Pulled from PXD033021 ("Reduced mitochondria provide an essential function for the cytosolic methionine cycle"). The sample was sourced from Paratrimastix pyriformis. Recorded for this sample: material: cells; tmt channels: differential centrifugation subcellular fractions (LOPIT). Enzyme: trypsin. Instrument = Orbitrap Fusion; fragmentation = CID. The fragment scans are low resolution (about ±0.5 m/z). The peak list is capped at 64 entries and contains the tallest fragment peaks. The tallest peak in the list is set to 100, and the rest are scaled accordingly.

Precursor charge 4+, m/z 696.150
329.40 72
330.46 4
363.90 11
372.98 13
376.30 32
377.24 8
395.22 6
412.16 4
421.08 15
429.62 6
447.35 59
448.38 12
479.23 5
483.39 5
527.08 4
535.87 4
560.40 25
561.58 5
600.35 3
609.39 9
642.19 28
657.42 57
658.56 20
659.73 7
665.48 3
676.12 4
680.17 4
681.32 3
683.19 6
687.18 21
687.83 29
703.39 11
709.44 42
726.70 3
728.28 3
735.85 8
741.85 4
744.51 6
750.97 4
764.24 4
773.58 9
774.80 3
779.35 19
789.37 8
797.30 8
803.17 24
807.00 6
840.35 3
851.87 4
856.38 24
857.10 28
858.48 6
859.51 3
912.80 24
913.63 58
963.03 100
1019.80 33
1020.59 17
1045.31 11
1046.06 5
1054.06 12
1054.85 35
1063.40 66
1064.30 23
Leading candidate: [TMT6plex]-C[Carbamidomethyl]VAQTPAELYHLVLVNSPLAK[TMT6plex] (confidence 0.99)
Calculated mass: 2780.5665 Da
Bonds covered: 10 of 20
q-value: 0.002
Observed mass: 2780.571 Da
Order taken from the database: C1-T5, P6-A7, E8-H11, L14-N16
Assignments:
376.30	y1
447.35	y2
560.40	y3
657.42	y4
329.40	y4^2
744.51	y5
372.98	y5^2
535.87	y8^2
642.19	y10^2
609.39	y14^3
789.37	b5
807.00	b12^2
856.38	b13^2
1019.80	b16^2
1063.40	b17^2
1054.06	b17-H2O^2
377.24	y1 13C
448.38	y2 13C
561.58	y3 13C
658.56	y4 13C